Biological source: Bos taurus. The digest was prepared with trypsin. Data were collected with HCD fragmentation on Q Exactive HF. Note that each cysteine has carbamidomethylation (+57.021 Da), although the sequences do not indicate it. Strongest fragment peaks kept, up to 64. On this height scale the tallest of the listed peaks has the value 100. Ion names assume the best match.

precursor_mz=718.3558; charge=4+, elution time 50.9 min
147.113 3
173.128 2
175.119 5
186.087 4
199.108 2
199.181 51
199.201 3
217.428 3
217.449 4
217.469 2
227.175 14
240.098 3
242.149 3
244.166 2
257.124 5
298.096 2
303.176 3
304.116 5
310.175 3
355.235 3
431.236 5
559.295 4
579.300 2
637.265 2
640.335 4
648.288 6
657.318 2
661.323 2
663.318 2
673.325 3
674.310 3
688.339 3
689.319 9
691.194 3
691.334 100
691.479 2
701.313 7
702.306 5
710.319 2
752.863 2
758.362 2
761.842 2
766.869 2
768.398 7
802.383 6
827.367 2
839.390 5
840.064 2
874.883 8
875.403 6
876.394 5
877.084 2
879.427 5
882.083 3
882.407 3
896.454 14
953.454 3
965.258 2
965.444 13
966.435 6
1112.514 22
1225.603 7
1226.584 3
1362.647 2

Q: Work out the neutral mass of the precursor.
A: Taking the proton mass 1.00728 off the m/z and then multiplying by 4 gives 2869.394 Da.

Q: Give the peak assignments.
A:
- y1, 175.119
- a2, 199.181
- b2, 227.175
- internal-QGA, 257.124
- y3, 303.176
- b3, 355.235
- y4, 431.236
- y5, 559.295
- y11-NH3²⁺, 673.325
- y6, 688.339
- y12²⁺, 761.842
- y7, 802.383
- y22³⁺, 839.390
- y14²⁺, 874.883
- y23³⁺, 882.083
- y8, 965.444
- y9, 1112.514
- y10, 1225.603
- y11, 1362.647

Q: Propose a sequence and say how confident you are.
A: LIQGAPTIRGDPECHLFYNEQQGAR
Conf.: confident, 99%

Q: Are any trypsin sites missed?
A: The peptide has 1, after R9.

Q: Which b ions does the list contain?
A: b2 and b3.

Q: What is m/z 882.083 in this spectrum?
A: That's y23³⁺ at m/z 882.083, in other words the last 23 residues (QGAPTIRGDPECHLFYNEQQGAR), charge 3+.

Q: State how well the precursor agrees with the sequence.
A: Error in ppm: +0.4 (calculated m/z 718.3555).